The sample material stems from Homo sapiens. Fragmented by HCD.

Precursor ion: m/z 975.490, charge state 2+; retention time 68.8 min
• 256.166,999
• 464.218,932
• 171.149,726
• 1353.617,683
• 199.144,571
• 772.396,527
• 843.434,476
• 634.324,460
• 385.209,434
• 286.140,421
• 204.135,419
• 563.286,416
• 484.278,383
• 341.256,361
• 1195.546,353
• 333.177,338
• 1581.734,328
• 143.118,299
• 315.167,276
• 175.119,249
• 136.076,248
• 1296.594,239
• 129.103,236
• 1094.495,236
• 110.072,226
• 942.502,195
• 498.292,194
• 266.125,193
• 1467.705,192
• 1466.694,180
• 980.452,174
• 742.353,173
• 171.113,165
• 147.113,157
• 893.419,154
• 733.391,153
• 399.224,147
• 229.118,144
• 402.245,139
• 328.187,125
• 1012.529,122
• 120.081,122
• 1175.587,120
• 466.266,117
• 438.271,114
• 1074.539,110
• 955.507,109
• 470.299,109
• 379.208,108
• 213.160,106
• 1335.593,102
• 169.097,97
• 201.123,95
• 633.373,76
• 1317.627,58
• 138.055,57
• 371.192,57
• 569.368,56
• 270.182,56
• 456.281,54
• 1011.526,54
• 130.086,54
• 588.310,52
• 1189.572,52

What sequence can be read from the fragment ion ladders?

The precursor, m/z 975.490 with charge state 2+, has neutral mass 1948.965 Da.

y series | from C-terminus | start H2O + H+ (19.018):
y1 147.113: +128.095 = K
y2 204.135: +57.022 = G
y3 333.177: +129.042 = E
y4 464.218: +131.041 = M
y5 563.286: +99.068 = V
y6 634.324: +71.038 = A
y7 733.391: +99.067 = V
y8 893.419: +160.028 = C(+57.02)
y9 980.452: +87.033 = S
y10 1094.495: +114.043 = N
y11 1195.546: +101.051 = T
y12 1296.594: +101.048 = T
y13 1353.617: +57.023 = G
y14 1466.694: +113.077 = L/I
y15 1581.734: +115.040 = D
What remains between the final y ion and the whole peptide (MH+)? 368.24 = a gap, not read here

b ladder from the N-terminus, baseline proton = 1.007:
b2 199.144: +198.137 = a mass that would fit V + V
b3 256.166: +57.022 = G
b5 484.278: +228.112 = tentatively D + L/I, or E + V, or M + P, order unknown

Across the two ladders, b 256.166 to the complement of y 1581.734: 113.08 = L/I

Reading, N- to C-terminus: <gap 198.137>GLDLGTTNSC(cam)VAVMEGK (unresolved stretches are given as masses). Read L as L or I.

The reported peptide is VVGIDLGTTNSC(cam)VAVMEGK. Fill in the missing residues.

Gap 198.137 -> VV (198.137)
Its calculated mass is 1948.960 Da, and the precursor gives 1948.965.

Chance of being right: 99%
Fragment assignments:
ion	m/z
y1-H2O+	129.103
y1-NH3+	130.086
internal GI-CO	143.118
y1+	147.113
internal GI	171.113
a2+	171.149
b2+	199.144
internal ID-CO	201.123
y2+	204.135
internal ID	229.118
b3+	256.166
internal VGI	270.182
internal GID	286.140
y3-H2O+	315.167
y3+	333.177
internal VGID	385.209
internal GIDL	399.224
a5+	456.281
y4+	464.218
b5-H2O+	466.266
b5+	484.278
y5+	563.286
y6+	634.324
y7+	733.391
y8+	893.419
y9+	980.452
y10+	1094.495
y11+	1195.546
y12+	1296.594
y13-H2O+	1335.593
y13+	1353.617
y14+	1466.694
y14+ isotope	1467.705
y15+	1581.734